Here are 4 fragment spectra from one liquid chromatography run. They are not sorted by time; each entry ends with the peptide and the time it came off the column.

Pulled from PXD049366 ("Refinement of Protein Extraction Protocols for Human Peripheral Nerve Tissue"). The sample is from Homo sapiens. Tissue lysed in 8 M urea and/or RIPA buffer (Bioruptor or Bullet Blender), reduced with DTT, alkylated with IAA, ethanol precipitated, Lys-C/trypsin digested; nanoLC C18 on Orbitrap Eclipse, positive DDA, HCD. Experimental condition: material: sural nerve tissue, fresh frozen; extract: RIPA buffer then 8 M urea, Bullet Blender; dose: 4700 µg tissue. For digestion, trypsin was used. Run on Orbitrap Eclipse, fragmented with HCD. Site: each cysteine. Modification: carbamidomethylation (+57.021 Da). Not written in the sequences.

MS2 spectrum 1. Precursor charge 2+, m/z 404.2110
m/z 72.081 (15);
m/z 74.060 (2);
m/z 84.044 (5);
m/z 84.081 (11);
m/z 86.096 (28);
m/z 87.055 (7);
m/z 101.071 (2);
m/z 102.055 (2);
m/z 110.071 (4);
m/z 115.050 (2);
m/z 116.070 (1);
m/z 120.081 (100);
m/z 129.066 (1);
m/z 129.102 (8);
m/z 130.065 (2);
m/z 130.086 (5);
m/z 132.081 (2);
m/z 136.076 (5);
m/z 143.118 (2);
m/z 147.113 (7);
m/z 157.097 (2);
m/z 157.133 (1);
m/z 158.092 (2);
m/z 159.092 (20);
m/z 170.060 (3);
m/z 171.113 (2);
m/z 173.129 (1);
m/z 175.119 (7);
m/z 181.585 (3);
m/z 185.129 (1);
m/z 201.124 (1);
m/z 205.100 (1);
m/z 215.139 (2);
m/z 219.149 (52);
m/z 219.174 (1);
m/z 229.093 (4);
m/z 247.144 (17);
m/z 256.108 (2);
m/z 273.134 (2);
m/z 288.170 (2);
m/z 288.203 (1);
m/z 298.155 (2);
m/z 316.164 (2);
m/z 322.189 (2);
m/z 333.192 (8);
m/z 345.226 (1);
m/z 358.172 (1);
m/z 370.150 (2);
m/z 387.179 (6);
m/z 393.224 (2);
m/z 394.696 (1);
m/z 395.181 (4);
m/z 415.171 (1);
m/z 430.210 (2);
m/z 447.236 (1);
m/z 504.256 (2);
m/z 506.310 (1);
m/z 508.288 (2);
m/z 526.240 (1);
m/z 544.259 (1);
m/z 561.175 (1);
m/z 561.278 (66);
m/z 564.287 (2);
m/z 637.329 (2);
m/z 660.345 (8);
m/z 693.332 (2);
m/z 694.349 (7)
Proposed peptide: FVGGNWK
Posterior probability: 99%
Other candidates: nothing close
What each peak is: immonium V = 72.081 | immonium K-NH3 = 84.081 | immonium N = 87.055 | GG internal = 115.050 | immonium F = 120.081 | y1-H2O = 129.102 | y1-NH3 = 130.086 | y1 = 147.113 | VG internal = 157.097 | immonium W = 159.092 | a2 = 219.149 | GGN internal = 229.093 | b2 = 247.144 | y2-NH3 = 316.164 | y2 = 333.192 | GGNW internal = 415.171 | y3-NH3 = 430.210 | y3 = 447.236 | y4 = 504.256 | y5 = 561.278 | y6 = 660.345
Recorded at 46.5 min

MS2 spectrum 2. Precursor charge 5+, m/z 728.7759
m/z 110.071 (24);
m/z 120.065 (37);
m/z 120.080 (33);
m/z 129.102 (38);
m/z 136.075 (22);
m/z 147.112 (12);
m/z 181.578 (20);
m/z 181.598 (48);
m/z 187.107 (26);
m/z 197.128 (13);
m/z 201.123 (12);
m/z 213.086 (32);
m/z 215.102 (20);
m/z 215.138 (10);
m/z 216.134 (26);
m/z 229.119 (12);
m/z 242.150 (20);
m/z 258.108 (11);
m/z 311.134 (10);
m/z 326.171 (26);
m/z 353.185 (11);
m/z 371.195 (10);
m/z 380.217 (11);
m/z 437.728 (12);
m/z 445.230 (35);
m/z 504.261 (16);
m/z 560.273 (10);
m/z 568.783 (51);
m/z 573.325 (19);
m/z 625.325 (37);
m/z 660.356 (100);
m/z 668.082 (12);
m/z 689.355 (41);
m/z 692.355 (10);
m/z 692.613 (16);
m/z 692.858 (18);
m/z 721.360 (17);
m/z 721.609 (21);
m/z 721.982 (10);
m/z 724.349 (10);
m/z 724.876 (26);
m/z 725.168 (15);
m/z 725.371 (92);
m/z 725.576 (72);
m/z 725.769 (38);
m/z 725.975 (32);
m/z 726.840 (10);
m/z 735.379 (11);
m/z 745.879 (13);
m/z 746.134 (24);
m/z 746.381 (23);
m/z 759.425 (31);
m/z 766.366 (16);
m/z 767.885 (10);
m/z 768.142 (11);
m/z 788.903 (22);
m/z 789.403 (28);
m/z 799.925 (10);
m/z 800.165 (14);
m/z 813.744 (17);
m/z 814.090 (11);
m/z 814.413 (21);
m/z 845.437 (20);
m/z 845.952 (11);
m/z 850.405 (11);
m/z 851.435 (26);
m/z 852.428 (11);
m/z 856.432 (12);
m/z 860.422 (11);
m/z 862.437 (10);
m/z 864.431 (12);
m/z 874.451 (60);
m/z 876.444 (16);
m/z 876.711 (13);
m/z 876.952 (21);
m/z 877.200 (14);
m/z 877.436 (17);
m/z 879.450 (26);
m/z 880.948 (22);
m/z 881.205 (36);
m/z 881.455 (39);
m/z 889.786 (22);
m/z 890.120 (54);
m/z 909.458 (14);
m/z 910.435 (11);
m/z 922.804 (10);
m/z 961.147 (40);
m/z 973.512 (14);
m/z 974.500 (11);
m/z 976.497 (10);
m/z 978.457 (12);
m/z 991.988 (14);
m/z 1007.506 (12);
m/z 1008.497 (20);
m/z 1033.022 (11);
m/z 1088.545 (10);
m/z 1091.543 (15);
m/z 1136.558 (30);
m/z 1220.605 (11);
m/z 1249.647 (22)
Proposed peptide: KLHEEEIQELQAQIQEQHVQIDVDVSKPDLT
Posterior probability: 99%
Other candidates: nothing close
What each peak is: immonium H = 110.071 | y1 = 120.065 | VS internal = 187.107 | ID-CO internal = 201.123 | PD internal = 213.086 | DV internal = 215.102 | y2-H2O = 215.138 | SK internal = 216.134 | ID internal = 229.119 | IQ internal = 242.150 | QE internal = 258.108 | PDL internal = 326.171 | EIQ-H2O internal = 353.185 | EIQ internal = 371.195 | y7 2+ = 380.217 | y8 2+ = 437.728 | y4 = 445.230 | b8 2+ = 504.261 | b9-NH3 2+ = 560.273 | b9 2+ = 568.783 | y5 = 573.325 | b10 2+ = 625.325 | y6 = 660.356 | b11 2+ = 689.355 | b17 3+ = 692.355 | b12 2+ = 724.876 | prec-H2O 5+ = 725.168 | prec-NH3 5+ = 725.371 | prec-NH3 5+ 13C = 725.576 | y7 = 759.425 | b6 = 766.366 | b13 2+ = 788.903 | b13 2+ 13C = 789.403 | b20 3+ = 813.744 | b14 2+ = 845.437 | b21 3+ = 851.435 | y8-H2O = 856.432 | b7-NH3 = 862.437 | y8 = 874.451 | b7 = 879.450 | b22 3+ = 889.786 | b22 3+ 13C = 890.120 | b23 3+ = 922.804 | b24 3+ = 961.147 | y9 = 973.512 | b8 = 1007.506 | y10 = 1088.545 | b9 = 1136.558 | b10 = 1249.647
Recorded at 104.7 min

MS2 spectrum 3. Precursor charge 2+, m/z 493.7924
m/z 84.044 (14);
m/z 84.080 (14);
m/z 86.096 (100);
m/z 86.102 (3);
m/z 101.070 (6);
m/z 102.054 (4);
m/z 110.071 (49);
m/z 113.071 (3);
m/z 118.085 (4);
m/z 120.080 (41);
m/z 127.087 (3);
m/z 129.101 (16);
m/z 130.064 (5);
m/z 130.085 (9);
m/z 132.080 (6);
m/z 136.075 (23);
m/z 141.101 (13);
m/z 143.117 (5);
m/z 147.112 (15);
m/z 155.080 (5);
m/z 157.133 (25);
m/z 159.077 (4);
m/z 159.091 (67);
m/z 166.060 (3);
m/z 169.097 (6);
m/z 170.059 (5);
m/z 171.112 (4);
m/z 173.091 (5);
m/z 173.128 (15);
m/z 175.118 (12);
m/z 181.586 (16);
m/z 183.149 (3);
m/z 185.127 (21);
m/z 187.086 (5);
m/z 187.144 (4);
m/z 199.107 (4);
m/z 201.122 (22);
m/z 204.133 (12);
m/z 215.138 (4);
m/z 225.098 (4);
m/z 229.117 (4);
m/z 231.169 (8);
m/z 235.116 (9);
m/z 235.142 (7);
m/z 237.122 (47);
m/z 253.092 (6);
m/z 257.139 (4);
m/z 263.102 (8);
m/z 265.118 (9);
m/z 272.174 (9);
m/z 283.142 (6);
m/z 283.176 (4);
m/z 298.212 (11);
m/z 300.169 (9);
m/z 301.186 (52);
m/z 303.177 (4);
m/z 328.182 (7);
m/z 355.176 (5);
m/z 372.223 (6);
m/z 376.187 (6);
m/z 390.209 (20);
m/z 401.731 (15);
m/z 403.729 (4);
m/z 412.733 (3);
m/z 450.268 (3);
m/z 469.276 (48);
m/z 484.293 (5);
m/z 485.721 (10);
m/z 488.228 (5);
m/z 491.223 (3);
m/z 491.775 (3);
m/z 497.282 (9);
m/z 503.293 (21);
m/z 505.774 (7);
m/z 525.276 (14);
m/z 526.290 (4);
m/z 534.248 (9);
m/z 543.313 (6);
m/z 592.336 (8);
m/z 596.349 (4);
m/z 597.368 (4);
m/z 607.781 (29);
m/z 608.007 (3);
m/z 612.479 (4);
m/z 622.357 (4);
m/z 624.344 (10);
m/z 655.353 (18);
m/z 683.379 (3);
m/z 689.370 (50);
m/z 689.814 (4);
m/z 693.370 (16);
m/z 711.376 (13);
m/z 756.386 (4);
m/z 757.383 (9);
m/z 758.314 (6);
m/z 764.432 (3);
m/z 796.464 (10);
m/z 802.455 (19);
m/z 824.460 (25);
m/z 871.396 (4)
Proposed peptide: ALIWLSQR
Posterior probability: 98%
Other candidates: nothing close
What each peak is: immonium Q-NH3 = 84.044 | immonium L/I = 86.096 | immonium Q = 101.070 | a2 = 157.133 | immonium W = 159.091 | y1 = 175.118 | b2 = 185.127 | b3 = 298.212 | y2 = 303.177 | y3 = 390.209 | y6 2+ = 401.731 | b4 = 484.293 | y4 = 503.293 | b5 = 597.368 | y5 = 689.370 | y6 = 802.455
Recorded at 84.3 min

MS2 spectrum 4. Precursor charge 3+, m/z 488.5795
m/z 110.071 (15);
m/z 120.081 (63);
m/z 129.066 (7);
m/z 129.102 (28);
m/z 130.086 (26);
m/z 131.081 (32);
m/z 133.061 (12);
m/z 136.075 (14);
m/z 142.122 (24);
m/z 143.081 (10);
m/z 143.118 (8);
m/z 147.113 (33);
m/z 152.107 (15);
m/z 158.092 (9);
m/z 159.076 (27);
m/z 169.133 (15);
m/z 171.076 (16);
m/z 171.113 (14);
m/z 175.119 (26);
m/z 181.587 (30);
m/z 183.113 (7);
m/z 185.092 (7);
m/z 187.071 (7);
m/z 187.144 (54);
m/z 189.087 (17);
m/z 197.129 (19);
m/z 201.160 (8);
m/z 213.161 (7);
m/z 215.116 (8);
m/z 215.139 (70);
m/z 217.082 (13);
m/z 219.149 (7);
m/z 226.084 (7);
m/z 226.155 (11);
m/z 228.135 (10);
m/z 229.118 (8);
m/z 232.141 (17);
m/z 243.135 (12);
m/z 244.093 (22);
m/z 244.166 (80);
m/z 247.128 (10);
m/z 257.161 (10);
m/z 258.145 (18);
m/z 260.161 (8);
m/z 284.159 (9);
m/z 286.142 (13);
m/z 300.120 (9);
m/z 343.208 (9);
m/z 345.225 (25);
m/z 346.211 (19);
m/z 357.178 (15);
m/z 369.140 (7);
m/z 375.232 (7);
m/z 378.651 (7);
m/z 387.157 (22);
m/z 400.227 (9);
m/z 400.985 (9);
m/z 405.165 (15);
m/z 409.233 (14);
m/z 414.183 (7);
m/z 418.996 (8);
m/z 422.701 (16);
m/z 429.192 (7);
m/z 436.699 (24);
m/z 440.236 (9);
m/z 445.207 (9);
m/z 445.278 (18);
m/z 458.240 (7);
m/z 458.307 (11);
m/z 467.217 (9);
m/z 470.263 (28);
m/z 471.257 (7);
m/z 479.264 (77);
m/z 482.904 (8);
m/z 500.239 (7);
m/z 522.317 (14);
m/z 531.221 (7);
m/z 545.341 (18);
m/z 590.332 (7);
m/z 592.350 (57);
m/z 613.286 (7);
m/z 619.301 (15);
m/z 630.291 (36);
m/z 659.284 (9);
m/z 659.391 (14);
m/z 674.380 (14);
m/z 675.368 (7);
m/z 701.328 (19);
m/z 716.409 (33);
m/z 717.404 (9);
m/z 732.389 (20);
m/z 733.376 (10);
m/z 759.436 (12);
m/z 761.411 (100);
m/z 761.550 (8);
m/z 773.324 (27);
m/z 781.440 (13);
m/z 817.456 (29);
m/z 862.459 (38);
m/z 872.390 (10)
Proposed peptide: DGSRDQNVFVAQK
Posterior probability: 99%
Other candidates: nothing close
What each peak is: immonium F = 120.081 | y1-H2O = 129.102 | y1-NH3 = 130.086 | y1 = 147.113 | y2-H2O = 257.161 | y2-NH3 = 258.145 | y3 = 346.211 | b7-NH3 2+ = 378.651 | b7 2+ = 387.157 | b8 2+ = 436.699 | y4 = 445.278 | prec-NH3 3+ = 482.904 | b5 = 531.221 | y5 = 592.350 | b6 = 659.284 | y6-NH3 = 674.380 | b7 = 773.324 | b8 = 872.390
Recorded at 39.6 min